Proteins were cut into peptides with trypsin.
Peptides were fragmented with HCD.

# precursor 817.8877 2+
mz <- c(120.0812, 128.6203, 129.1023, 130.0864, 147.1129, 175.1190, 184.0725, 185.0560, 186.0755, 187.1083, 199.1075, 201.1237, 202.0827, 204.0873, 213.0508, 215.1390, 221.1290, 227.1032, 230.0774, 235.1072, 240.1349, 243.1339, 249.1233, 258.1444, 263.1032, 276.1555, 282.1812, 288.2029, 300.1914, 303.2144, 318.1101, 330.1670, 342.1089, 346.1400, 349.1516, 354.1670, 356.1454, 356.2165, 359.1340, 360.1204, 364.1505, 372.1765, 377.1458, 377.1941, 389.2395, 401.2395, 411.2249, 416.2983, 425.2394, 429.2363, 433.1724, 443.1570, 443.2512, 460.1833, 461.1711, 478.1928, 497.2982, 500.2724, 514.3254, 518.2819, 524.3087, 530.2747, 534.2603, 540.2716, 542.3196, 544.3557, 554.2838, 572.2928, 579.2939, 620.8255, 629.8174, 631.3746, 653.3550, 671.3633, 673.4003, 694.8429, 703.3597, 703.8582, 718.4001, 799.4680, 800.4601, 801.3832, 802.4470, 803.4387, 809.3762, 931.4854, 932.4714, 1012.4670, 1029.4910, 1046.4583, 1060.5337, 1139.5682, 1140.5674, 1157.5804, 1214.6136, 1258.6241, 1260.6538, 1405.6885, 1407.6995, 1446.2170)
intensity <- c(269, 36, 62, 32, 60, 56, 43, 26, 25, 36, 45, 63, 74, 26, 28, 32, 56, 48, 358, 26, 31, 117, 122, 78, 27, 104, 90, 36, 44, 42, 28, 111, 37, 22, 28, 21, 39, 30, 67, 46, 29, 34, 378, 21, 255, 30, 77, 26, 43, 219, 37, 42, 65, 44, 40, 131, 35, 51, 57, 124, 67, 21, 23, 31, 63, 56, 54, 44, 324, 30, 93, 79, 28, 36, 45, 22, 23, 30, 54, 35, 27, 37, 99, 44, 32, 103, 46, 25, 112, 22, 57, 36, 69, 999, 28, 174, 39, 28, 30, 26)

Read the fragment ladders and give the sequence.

The precursor has m/z 817.8877 and charge 2+, which gives a neutral mass of 1633.761 Da.

Take water plus a proton (19.018) as the start and read the y series from the C-terminus:
y1 147.1129: +128.0951 = K
y2 303.2144: +156.1015 = R
y3 416.2983: +113.0839 = L/I
y4 544.3557: +128.0574 = Q
y5 673.4003: +129.0446 = E
y6 802.4470: +129.0467 = E
y7 931.4854: +129.0384 = E
y8 1060.5337: +129.0483 = E
y9 1157.5804: +97.0467 = P
y10 1258.6241: +101.0437 = T
y11 1405.6885: +147.0644 = F
How far from the last y ion to MH+? 229.08 = tentatively D + N, order unknown

From the N-terminus, the b series, with one proton (1.007) as its origin:
b2 230.0774: +229.0701 = tentatively D + N, order unknown
b3 377.1458: +147.0684 = F
b4 478.1928: +101.0470 = T

Putting the steps together: (229.0701 Da)FTPEEEEQLRK. This is not a full sequence. Each L may be isoleucine.

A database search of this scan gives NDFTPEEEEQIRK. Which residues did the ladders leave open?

The gap of 229.0701 is ND, calculated 229.070.
Total: 1633.758 Da calculated, 1633.761 Da from the precursor.

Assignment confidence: 99%
Marked peaks:
- 120.0812: immonium F
- 129.1023: y1-H2O
- 130.0864: y1-NH3
- 147.1129: y1
- 199.1075: internal TP
- 202.0827: a2
- 213.0508: b2-NH3
- 221.1290: internal FT-CO
- 227.1032: internal PE
- 230.0774: b2
- 235.1072: internal DF-CO
- 249.1233: internal FT
- 263.1032: internal DF
- 303.2144: y2
- 346.1400: internal DFT-H2O
- 349.1516: a3
- 356.1454: internal PEE
- 359.1340: b3-H2O
- 360.1204: b3-NH3
- 364.1505: internal DFT
- 377.1458: b3
- 416.2983: y3
- 460.1833: b4-H2O
- 461.1711: b4-NH3
- 478.1928: b4
- 544.3557: y4
- 579.2939: y9++
- 629.8174: y10++
- 673.4003: y5
- 694.8429: y11-NH3++
- 802.4470: y6
- 809.3762: parent-NH3++
- 931.4854: y7
- 1060.5337: y8
- 1139.5682: y9-H2O
- 1157.5804: y9
- 1258.6241: y10
- 1405.6885: y11